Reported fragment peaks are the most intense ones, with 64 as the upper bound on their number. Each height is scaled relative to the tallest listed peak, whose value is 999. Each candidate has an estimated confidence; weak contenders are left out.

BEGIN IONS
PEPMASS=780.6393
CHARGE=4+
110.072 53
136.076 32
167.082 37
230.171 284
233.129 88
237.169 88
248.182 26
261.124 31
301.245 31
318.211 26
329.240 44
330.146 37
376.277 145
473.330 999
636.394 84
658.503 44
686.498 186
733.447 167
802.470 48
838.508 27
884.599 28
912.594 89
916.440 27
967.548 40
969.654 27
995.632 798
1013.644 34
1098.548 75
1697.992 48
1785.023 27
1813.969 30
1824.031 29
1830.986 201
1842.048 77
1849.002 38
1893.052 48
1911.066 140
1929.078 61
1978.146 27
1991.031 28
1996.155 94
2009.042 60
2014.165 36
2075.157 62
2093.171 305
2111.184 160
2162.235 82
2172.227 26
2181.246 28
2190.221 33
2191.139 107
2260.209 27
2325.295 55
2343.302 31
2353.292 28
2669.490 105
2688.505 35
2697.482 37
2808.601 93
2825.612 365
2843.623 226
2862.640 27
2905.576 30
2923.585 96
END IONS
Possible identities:
1) [+229.1629]-VK[+229.1629]PETPPRQS[+79.9663]HSGS[+79.9663]IS[+79.9663]PYPK[+229.1629] - about even, 50%
2) [+229.1629]-VK[+229.1629]PETPPRQSHS[+79.9663]GS[+79.9663]IS[+79.9663]PYPK[+229.1629] - less likely, 35%
3) [+229.1629]-VK[+229.1629]PET[+79.9663]PPRQSHSGS[+79.9663]IS[+79.9663]PYPK[+229.1629] - less likely, 5%
Too few site-determining ions to place the modification firmly.
Species: Homo sapiens
Annotated peaks, assuming the first: 473.330 y2+ | 995.632 b5-H2O+ | 230.171 tag ion | 686.498 b2+ | 733.447 y4+ | 376.277 y1+ | 912.594 b4+ | 237.169 y2++ | 233.129 int(PY-CO) | 636.394 y3+ | 1842.048 b13-H3PO4+ | 2009.042 b14-H3PO4+ | 110.072 imm. H | 1697.992 b11-H3PO4+ | 802.470 y5-H3PO4+ | 329.240 b1+ | 658.503 a2+ | 1013.644 b5+ | 136.076 imm. Y | 301.245 a1+ | 261.124 int(PY) | 884.599 a4+ | 1785.023 b12-H3PO4+

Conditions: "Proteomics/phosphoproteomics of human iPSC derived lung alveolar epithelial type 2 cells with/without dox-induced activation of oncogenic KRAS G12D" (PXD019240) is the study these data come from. Sample organism: Homo sapiens. The enzyme used for digestion was trypsin. Spectrometer: Q Exactive HF-X. Peaks come from MaxQuant's processed lists, in which most multiply charged fragments are given as 1+.